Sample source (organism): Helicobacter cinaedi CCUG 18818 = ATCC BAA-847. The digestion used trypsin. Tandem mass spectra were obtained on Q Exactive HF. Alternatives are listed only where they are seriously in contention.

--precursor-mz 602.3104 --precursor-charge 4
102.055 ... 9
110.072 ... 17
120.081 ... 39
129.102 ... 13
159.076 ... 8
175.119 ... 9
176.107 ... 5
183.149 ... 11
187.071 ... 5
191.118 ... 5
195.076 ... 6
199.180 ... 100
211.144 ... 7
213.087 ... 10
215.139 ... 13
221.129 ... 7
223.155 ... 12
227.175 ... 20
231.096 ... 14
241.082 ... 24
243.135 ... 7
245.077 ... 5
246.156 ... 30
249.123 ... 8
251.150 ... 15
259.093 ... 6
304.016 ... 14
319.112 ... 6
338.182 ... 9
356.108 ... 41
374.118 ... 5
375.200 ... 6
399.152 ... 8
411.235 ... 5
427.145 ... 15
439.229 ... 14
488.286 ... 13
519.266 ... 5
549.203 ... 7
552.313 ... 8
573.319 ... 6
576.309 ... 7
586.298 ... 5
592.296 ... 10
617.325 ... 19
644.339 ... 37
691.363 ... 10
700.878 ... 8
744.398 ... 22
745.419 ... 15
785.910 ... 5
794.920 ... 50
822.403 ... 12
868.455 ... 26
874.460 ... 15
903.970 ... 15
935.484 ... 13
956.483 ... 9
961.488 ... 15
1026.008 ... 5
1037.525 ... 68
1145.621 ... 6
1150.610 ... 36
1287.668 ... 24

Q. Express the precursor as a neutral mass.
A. 2405.212 Da, where the mass equals 4 times (m/z − 1.00728).

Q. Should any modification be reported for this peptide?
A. Modifications to report: none.

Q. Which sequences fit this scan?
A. LIEEDAFTSIHIYEKEIEAR
Match probability: 99%
Close rivals: n/a

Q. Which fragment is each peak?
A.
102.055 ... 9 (imm E)
110.072 ... 17 (imm H)
120.081 ... 39 (imm F)
129.102 ... 13 (none)
159.076 ... 8 (internal DA-28)
175.119 ... 9 (y1)
176.107 ... 5 (none)
183.149 ... 11 (none)
187.071 ... 5 (internal DA)
191.118 ... 5 (none)
195.076 ... 6 (none)
199.180 ... 100 (a2)
211.144 ... 7 (none)
213.087 ... 10 (none)
215.139 ... 13 (internal IE-28)
221.129 ... 7 (internal FT-28)
223.155 ... 12 (internal IH-28)
227.175 ... 20 (b2)
231.096 ... 14 (internal EE-28)
241.082 ... 24 (internal EE-18)
243.135 ... 7 (internal IE)
245.077 ... 5 (internal ED)
246.156 ... 30 (y2)
249.123 ... 8 (internal FT)
251.150 ... 15 (internal IH)
259.093 ... 6 (internal EE)
304.016 ... 14 (none)
319.112 ... 6 (none)
338.182 ... 9 (internal SIH)
356.108 ... 41 (internal EED-18)
374.118 ... 5 (internal EED)
375.200 ... 6 (y3)
399.152 ... 8 (none)
411.235 ... 5 (none)
427.145 ... 15 (none)
439.229 ... 14 (internal TSIH)
488.286 ... 13 (y4)
519.266 ... 5 (y8(2+))
549.203 ... 7 (none)
552.313 ... 8 (none)
573.319 ... 6 (none)
576.309 ... 7 (none)
586.298 ... 5 (none)
592.296 ... 10 (none)
617.325 ... 19 (y5)
644.339 ... 37 (y10(2+))
691.363 ... 10 (none)
700.878 ... 8 (y11(2+))
744.398 ... 22 (y12(2+))
745.419 ... 15 (y6)
785.910 ... 5 (y13-18(2+))
794.920 ... 50 (y13(2+))
822.403 ... 12 (b14-18(2+))
868.455 ... 26 (y14(2+))
874.460 ... 15 (y7)
903.970 ... 15 (y15(2+))
935.484 ... 13 (none)
956.483 ... 9 (none)
961.488 ... 15 (y16(2+))
1026.008 ... 5 (y17(2+))
1037.525 ... 68 (y8)
1145.621 ... 6 (none)
1150.610 ... 36 (y9)
1287.668 ... 24 (y10)

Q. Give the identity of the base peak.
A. You are looking at a2 at m/z 199.180, which corresponds to the first 2 residues (LI), charge 1+, minus CO.